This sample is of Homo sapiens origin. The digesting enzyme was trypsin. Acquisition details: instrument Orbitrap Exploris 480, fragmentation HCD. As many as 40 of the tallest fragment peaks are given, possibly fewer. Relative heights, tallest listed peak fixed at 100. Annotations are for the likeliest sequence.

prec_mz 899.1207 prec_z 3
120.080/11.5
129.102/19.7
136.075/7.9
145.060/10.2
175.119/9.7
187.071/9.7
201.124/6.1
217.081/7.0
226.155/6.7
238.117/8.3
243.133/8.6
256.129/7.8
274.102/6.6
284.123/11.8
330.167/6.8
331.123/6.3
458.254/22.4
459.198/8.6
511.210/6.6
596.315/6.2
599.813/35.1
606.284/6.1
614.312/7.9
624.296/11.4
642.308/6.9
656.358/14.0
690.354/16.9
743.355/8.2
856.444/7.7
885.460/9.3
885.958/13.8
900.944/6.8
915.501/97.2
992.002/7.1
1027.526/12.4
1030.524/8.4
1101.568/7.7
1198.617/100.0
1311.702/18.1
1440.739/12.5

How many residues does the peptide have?
25 residues.

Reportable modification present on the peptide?
Nope.

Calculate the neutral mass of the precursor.
2694.340 Da, calculated as (m/z − 1.00728) × 3.

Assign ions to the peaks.
145.06 b(2) | 175.12 y(1) | 187.07 int GE | 201.12 int LS | 217.08 int SE | 226.16 int PK | 238.12 int GPT-H2O | 243.13 int EL | 256.13 int GPT | 274.10 b(3) | 284.12 int EGP | 330.17 int SEL | 331.12 b(4) | 458.25 y(7) 2+ | 511.21 b(6)-H2O | 599.81 y(10) 2+ | 614.31 a(7) | 624.30 b(7)-H2O | 642.31 b(7) | 656.36 y(11) 2+ | 690.35 y(5) | 885.46 y(15) 2+ | 885.96 y(15) 2+ 13C | 915.50 y(7) | 992.00 y(17) 2+ | 1027.53 y(18) 2+ | 1030.52 y(8) | 1101.57 y(9) | 1198.62 y(10) | 1311.70 y(11) | 1440.74 y(12)

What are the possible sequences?
SGEGPTLANVSELELPADPKWELSR
Posterior probability: 99%

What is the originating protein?
Fibroblast growth factor receptor 3 (FGFR3, P22607), residues 445 to 469.

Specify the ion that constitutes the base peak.
m/z 1198.617 corresponds to y(10), i.e. the last 10 residues (PADPKWELSR), charge 1+.